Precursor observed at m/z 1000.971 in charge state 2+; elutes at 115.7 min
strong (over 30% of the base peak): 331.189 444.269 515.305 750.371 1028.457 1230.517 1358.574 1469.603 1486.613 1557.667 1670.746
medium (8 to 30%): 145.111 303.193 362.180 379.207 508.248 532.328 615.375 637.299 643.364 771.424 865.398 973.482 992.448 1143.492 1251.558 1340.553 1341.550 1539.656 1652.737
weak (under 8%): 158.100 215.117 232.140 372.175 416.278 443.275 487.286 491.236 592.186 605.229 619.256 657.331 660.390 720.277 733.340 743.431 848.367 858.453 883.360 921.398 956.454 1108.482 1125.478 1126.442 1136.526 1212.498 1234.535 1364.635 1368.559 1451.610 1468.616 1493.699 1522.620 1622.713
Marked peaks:
232.140  y2+ +GR
379.207  y3+ +F
508.248  y4+ +E
637.299  y5+ +E
750.371  y6+ +L
865.398  y7+ +D
1028.457  y8+ +Y
1143.492  y9+ +D
1230.517  y10+ +S
1358.574  y11+ +Q
1486.613  y12+ +Q
1557.667  y13+ +A
1670.746  y14+ +L
331.189  b1+ +(itraq4)-W
444.269  b2+ +L
515.305  b3+ +A
643.364  b4+ +Q
771.424  b5+ +Q
858.453  b6+ +S
973.482  b7+ +D
1136.526  b8+ +Y
1251.558  b9+ +D
1364.635  b10+ +L
1493.699  b11+ +E
1622.713  b12+ +E
215.117  y2-NH3+
362.180  y3-NH3+
733.340  y6-NH3+
848.367  y7-NH3+
1125.478  y9-H2O+
1126.442  y9-NH3+
1212.498  y10-H2O+
1340.553  y11-H2O+
1341.550  y11-NH3+
1468.616  y12-H2O+
1469.603  y12-NH3+
1539.656  y13-H2O+
1652.737  y14-H2O+
956.454  b7-NH3+
1234.535  b9-NH3+
303.193  a1+
416.278  a2+
743.431  a5+
992.448  parent-NH3++
372.175  internal LEE
Candidates, best first:
1) (itraq4)-WLAQQSDYDLEEFGR	very strong
Modifications: an iTRAQ 4-plex tag on the N-terminus; Chemical formula: C87[13C]3H129N22[15N]O29; Monoisotopic mass: 1999.9398 Da; Share of listed intensity explained: 89%; Neutral mass: 1999.927 Da; Order taken from the database: G14-R15

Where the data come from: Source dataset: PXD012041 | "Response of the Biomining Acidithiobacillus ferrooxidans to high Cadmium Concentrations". The sample was obtained from Acidithiobacillus ferrooxidans ATCC 53993. Experimental condition: strain: ATCC 53993; material: cells; itraq mix: control (114), adapted to 100 mM CdSO4 (115), 60 min shock in 75 mM CdSO4 (116). The digestion used trypsin. Analysis was carried out on TripleTOF 5600.